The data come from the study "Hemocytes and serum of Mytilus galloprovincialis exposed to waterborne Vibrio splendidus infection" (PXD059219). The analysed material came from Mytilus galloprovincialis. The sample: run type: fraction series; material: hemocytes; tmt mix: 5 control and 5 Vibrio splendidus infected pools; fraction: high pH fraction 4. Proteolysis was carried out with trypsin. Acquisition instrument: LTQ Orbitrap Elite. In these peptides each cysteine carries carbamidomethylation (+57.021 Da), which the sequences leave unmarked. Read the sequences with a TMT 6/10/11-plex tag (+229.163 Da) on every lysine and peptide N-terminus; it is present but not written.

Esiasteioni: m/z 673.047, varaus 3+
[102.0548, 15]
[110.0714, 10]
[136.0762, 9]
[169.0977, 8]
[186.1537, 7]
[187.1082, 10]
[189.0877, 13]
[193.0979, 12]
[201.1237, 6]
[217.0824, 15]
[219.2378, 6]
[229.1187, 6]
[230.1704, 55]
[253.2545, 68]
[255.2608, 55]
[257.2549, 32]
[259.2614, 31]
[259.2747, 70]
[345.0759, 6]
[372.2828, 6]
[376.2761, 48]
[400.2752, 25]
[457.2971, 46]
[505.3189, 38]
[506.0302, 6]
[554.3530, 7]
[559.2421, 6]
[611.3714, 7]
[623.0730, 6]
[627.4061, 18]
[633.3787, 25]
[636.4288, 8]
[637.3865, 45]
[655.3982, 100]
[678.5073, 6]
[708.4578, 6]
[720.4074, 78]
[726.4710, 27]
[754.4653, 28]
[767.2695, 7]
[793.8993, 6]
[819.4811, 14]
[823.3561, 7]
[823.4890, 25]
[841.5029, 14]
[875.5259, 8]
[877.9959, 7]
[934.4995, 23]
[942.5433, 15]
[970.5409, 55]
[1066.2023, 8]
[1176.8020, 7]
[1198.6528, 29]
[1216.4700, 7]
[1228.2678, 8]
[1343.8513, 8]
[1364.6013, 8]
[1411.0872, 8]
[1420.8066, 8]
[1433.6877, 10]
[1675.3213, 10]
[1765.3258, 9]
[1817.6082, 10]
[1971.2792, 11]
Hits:
* GLGPTVSEIDVSQEK: 0.99
Modified residues: only the fixed ones
Cleavages seen: 13 of 14
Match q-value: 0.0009
From protein: Isochorismatase-like domain-containing protein (MGAL_10B061133, A0A8B6F7A2)
Residues the ladder does not order: G1-L2
Fragment assignments: 102.05 is immonium E | 169.10 is int. VS-H2O | 187.11 is int. VS | 189.09 is int. SE-CO | 201.12 is int. TV | 217.08 is int. SE | 229.12 is int. ID | 230.17 is cleaved tag | 372.28 is a2+ | 376.28 is y1+ | 400.28 is b2+ | 457.30 is b3+ | 505.32 is y2+ | 554.35 is b4+ | 627.41 is a5+ | 633.38 is y3+ | 637.39 is b5-H2O+ | 655.40 is b5+ | 720.41 is y4+ | 726.47 is a6+ | 754.47 is b6+ | 819.48 is y5+ | 823.49 is b7-H2O+ | 841.50 is b7+ | 934.50 is y6+ | 942.54 is a8+ | 970.54 is b8+ | 1198.65 is b10+